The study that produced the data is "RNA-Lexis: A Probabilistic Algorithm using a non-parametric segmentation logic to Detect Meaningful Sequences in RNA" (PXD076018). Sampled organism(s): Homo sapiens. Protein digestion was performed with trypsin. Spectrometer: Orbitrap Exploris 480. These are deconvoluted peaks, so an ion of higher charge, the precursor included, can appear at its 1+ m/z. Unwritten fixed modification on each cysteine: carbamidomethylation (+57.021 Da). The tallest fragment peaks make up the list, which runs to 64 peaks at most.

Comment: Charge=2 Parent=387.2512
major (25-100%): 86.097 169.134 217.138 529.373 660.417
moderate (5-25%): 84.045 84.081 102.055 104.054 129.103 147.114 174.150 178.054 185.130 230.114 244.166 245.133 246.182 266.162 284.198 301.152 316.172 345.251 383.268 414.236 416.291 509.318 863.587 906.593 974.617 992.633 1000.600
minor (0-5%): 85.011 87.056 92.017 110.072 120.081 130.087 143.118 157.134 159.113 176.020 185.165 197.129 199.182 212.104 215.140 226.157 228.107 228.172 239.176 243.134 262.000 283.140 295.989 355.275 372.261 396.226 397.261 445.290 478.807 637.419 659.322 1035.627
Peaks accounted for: [(147.114, "y1"), (246.182, "y2"), (345.251, "y3"), (416.291, "y4"), (529.373, "y5"), (660.417, "y6"), (245.133, "b2"), (129.103, "y1-H2O"), (130.087, "y1-NH3"), (228.172, "y2-H2O"), (217.138, "a2"), (157.134, "internal LA-CO"), (185.130, "internal LA"), (284.198, "internal LAV"), (316.172, "internal MLA"), (383.268, "internal LAVV"), (84.081, "Imm-K-NH3"), (86.097, "Imm-L/I"), (104.054, "Imm-M")]
Best match: LMLAVVK (99%)
Mods: none | Calculated monoisotopic mass: 772.4881 Da | Precursor mass error: -0.3 ppm | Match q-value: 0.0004 | Protein: Annexin A6 (ANXA6, P08133) | Protein's organism: Homo sapiens | Measured neutral mass: 772.488 Da